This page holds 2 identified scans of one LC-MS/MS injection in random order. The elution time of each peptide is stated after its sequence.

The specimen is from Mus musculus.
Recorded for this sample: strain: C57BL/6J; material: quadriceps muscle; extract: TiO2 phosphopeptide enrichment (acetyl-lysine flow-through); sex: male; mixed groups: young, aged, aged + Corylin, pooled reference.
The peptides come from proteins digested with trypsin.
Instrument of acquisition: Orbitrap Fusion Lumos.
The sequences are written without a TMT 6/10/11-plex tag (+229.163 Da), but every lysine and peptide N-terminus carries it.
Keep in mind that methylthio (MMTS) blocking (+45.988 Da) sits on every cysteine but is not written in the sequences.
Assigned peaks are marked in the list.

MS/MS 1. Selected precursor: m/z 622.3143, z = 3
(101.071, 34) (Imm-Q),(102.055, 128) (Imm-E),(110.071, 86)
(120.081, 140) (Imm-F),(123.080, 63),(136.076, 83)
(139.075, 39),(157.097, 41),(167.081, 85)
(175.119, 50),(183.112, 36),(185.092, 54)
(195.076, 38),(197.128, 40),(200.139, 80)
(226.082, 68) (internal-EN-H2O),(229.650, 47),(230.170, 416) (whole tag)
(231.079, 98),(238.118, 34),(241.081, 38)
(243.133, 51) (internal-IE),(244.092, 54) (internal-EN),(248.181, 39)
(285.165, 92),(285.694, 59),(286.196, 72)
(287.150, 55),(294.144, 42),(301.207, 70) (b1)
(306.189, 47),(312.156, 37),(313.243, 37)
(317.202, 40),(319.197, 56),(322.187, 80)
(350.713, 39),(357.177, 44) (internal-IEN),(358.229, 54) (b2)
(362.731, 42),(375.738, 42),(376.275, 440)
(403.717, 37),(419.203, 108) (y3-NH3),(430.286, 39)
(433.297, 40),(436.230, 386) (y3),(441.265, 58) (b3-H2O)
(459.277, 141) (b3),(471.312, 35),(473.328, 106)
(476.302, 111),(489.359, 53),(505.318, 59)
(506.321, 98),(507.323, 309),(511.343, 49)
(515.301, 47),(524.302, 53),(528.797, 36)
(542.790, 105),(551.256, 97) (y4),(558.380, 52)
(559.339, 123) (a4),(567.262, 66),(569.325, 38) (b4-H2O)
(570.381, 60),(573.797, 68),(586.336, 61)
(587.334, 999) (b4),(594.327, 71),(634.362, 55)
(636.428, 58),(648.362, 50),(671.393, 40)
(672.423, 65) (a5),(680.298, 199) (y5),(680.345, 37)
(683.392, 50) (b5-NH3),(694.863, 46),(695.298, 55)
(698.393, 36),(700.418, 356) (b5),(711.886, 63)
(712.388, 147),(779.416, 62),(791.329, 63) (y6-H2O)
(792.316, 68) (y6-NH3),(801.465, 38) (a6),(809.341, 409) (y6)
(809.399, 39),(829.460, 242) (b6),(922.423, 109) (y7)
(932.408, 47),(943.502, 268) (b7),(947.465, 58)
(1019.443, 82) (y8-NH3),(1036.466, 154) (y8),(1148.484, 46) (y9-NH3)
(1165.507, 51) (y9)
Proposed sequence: AGTQIENIEEDFRN
Chance of being right: 99%
RT (min): 61.5

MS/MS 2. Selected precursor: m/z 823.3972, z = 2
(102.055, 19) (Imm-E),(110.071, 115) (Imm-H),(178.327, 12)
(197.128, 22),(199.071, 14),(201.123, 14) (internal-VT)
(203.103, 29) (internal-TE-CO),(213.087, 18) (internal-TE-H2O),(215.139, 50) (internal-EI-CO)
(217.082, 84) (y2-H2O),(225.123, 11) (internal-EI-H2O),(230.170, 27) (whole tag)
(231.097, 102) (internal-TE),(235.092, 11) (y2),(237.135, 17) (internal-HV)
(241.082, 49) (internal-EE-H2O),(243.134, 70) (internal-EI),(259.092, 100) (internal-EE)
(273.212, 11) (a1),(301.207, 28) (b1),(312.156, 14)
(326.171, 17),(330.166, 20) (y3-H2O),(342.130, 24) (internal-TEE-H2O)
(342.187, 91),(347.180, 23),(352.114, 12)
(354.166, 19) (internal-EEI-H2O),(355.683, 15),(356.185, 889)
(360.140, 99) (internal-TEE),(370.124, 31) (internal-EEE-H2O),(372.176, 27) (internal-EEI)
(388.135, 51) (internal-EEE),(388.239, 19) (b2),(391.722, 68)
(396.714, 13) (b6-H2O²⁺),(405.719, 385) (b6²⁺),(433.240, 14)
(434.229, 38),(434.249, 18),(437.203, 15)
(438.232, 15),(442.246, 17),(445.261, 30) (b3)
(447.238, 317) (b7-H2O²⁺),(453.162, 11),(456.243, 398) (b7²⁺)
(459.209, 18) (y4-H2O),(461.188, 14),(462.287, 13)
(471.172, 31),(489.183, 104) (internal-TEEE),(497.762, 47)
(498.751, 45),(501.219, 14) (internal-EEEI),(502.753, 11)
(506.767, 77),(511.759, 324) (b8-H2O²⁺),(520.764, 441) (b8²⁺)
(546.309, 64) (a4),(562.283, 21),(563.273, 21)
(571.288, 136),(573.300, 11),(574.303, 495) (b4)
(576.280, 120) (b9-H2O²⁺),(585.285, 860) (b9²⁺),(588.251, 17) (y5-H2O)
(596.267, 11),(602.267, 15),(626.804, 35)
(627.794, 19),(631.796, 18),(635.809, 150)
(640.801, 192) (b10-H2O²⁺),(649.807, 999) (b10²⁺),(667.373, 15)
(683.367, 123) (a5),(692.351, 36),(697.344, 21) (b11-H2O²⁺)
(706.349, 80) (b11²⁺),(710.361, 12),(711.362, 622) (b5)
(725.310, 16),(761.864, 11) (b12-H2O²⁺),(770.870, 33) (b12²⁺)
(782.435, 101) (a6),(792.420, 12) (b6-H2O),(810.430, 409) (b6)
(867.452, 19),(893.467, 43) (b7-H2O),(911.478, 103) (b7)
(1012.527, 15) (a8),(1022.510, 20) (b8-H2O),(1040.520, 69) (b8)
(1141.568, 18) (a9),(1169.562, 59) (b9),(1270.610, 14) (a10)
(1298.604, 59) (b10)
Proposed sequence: ASGEHVTEEEIES
Chance of being right: 99%
RT (min): 29.3